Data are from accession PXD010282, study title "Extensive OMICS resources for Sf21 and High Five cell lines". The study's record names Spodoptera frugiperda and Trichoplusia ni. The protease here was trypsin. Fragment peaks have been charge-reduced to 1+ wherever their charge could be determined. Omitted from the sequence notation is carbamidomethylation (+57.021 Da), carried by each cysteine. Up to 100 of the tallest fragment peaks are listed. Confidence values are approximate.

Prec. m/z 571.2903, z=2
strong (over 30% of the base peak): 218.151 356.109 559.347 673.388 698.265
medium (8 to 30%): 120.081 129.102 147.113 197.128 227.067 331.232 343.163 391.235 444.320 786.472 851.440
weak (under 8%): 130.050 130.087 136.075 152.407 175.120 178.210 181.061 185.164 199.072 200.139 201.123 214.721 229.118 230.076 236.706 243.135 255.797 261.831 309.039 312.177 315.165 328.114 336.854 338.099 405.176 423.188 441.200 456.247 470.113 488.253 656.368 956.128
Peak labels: [(129.102, "y1-H2O"), (130.087, "y1-NH3"), (147.113, "y1"), (199.072, "a2"), (200.139, "y2-H2O"), (201.123, "y2-NH3"), (218.151, "y2"), (227.067, "b2"), (229.118, "int DL"), (230.076, "int ND"), (243.135, "int EL"), (328.114, "a3"), (331.232, "y3"), (338.099, "b3-H2O"), (343.163, "int LND"), (356.109, "b3"), (444.320, "y4"), (456.247, "int LNDL"), (559.347, "y5"), (656.368, "y6-NH3"), (673.388, "y6"), (698.265, "b6"), (786.472, "y7")]
Peptide: [Gln->pyro-Glu]-QDELNDLLAK
Chance of being right: 99%
Other candidates: none in contention
Formula: C49H80N12O19
Monoisotopic mass: 1140.5663 Da
Mass error: -0.2 ppm
Backbone bonds with an ion: 8 of 9
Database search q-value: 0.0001
Order not fixed by the main ion series: Q1-D2